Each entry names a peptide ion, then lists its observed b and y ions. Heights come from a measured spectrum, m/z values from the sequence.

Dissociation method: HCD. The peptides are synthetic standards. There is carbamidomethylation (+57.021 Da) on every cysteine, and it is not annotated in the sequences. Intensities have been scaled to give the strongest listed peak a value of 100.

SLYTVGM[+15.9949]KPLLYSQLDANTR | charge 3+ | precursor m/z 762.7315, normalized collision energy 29
BEGIN PEAKS
175.119		12 "y1"
201.123		65 "b2"
364.187		29 "b3"
452.728		7 "y8^2+"
461.247		52 "y4"
465.234		21 "b4"
534.259		15 "y9^2+"
576.274		98 "y5"
689.358		100 "y6"
817.416		50 "y7"
833.435		11 "y14^2+"
861.946		65 "y15^2+"
904.448		90 "y8"
911.480		43 "y16^2+"
962.004		55 "y17^2+"
1043.536		30 "y18^2+"
1067.512		55 "y9"
1106.591		11 "b10"
1180.596		11 "y10"
1219.676		16 "b11"
1390.733		46 "y12"
END PEAKS

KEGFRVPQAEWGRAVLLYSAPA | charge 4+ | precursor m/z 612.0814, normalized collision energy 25
BEGIN PEAKS
187.108		100 "y2"
258.145		5 "y3"
559.322		2 "y11^2+"
609.000		4 "b16^3+"
646.695		19 "b17^3+"
701.050		18 "b18^3+"
730.060		27 "y20^3+"
752.401		5 "y14^2+"
753.739		10 "b20^3+"
816.431		7 "y15^2+"
833.477		5 "y8"
969.539		15 "b17^2+"
1051.071		4 "b18^2+"
1094.587		6 "y20^2+"
END PEAKS

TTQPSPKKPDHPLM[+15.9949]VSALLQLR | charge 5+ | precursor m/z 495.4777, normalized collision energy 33
BEGIN PEAKS
175.119		23 "y1"
203.103		13 "b2"
208.634		3 "y3^2+"
265.176		7 "y4^2+"
288.203		31 "y2"
321.719		4 "y5^2+"
331.161		4 "b3"
416.262		100 "y3"
525.605		17 "b14^3+"
529.346		91 "y4"
609.317		9 "b11^2+"
611.317		5 "b17^3+"
642.430		20 "y5"
713.467		19 "y6"
714.386		6 "b13^2+"
787.903		13 "b14^2+"
837.438		9 "b15^2+"
880.954		7 "b16^2+"
916.472		8 "b17^2+"
END PEAKS

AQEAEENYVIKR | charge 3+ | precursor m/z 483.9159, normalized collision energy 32
BEGIN PEAKS
152.111		1 "y2^2+"
175.119		57 "y1"
200.103		100 "b2"
208.653		2 "y3^2+"
258.187		5 "y4^2+"
303.214		51 "y2"
329.146		15 "b3"
339.719		10 "y5^2+"
396.740		20 "y6^2+"
400.183		2 "b4"
416.298		96 "y3"
461.261		35 "y7^2+"
515.366		92 "y4"
525.783		40 "y8^2+"
529.225		2 "b5"
561.301		78 "y9^2+"
625.822		62 "y10^2+"
658.268		1 "b6"
678.430		55 "y5"
689.852		1 "y11^2+"
772.311		3 "b7"
792.473		62 "y6"
921.515		52 "y7"
935.374		1 "b8"
1050.558		25 "y8"
1121.595		4 "y9"
END PEAKS

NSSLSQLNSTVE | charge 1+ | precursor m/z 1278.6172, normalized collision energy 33
BEGIN PEAKS
148.060		5 "y1"
202.082		100 "b2"
247.129		14 "y2"
289.114		40 "b3"
348.177		5 "y3"
402.198		45 "b4"
435.209		10 "y4"
489.230		33 "b5"
549.251		5 "y5"
617.289		31 "b6"
730.373		52 "b7"
844.416		8 "b8"
931.448		7 "b9"
END PEAKS

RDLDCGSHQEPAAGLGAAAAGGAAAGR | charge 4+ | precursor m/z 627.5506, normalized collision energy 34
BEGIN PEAKS
175.119		13 "y1"
232.140		4 "y2"
303.178		5 "y3"
315.670		3 "y8^2+"
374.215		10 "y4"
445.252		8 "y5"
479.877		2 "b13^3+"
498.885		11 "b14^3+"
500.246		6 "b4"
502.273		24 "y6"
535.228		4 "b9^2+"
536.579		11 "b15^3+"
555.586		20 "b16^3+"
559.295		87 "y7"
579.265		7 "b17^3+"
599.749		16 "b10^2+"
630.332		51 "y8"
648.275		3 "b11^2+"
683.794		22 "b12^2+"
701.369		28 "y9"
719.312		18 "b13^2+"
747.823		100 "b14^2+"
772.406		11 "y10"
804.365		11 "b15^2+"
832.876		63 "b16^2+"
868.394		21 "b17^2+"
900.465		5 "y12"
903.913		8 "b18^2+"
1198.491		4 "b10"
END PEAKS

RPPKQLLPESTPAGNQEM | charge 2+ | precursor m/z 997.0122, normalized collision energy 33
BEGIN PEAKS
150.058		15 "y1"
254.161		11 "b2"
407.159		12 "y3"
479.309		10 "b4"
720.452		15 "b6"
746.314		78 "y7"
833.536		100 "b7"
922.487		12 "b17^2+"
1059.631		30 "b9"
1146.663		15 "b10"
1160.489		20 "y11"
1247.711		68 "b11"
1415.801		17 "b13"
1472.822		21 "b14"
1586.865		11 "b15"
END PEAKS

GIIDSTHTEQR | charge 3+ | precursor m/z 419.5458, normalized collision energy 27
BEGIN PEAKS
171.113		17 "b2"
175.119		4 "y1"
284.197		1 "b3"
303.178		16 "y2"
335.667		19 "y5^2+"
386.191		9 "y6^2+"
429.707		35 "y7^2+"
432.220		6 "y3"
487.220		78 "y8^2+"
533.268		25 "y4"
543.762		100 "y9^2+"
670.327		16 "y5"
771.374		5 "y6"
858.406		8 "y7"
973.433		5 "y8"
END PEAKS

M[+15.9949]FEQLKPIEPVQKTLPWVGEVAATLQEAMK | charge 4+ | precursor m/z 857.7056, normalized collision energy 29
BEGIN PEAKS
147.113		18 "y1"
278.153		12 "y2"
295.111		10 "b2"
349.190		11 "y3"
397.199		4 "b6^2+"
424.154		7 "b3"
478.233		18 "y4"
531.287		4 "y10^2+"
552.212		10 "b4"
566.789		18 "b9^2+"
606.292		32 "y5"
615.315		15 "b10^2+"
664.850		9 "b11^2+"
665.296		23 "b5"
719.376		42 "y6"
727.731		9 "b18^3+"
728.879		4 "b12^2+"
746.738		17 "b19^3+"
789.752		18 "b20^3+"
792.926		6 "b13^2+"
793.391		14 "b6"
820.423		76 "y7"
822.775		6 "b21^3+"
843.450		9 "b14^2+"
846.454		5 "b22^3+"
846.793		7 "y23^3+"
890.444		5 "b7"
891.460		100 "y8"
899.992		25 "b15^2+"
948.519		5 "b16^2+"
962.498		100 "y9"
1003.528		9 "b8"
1041.558		26 "b17^2+"
1061.566		25 "y10"
1091.093		13 "b18^2+"
1119.603		13 "b19^2+"
1132.571		24 "b9"
1184.125		41 "b20^2+"
1247.630		20 "y12"
1328.692		7 "b11"
END PEAKS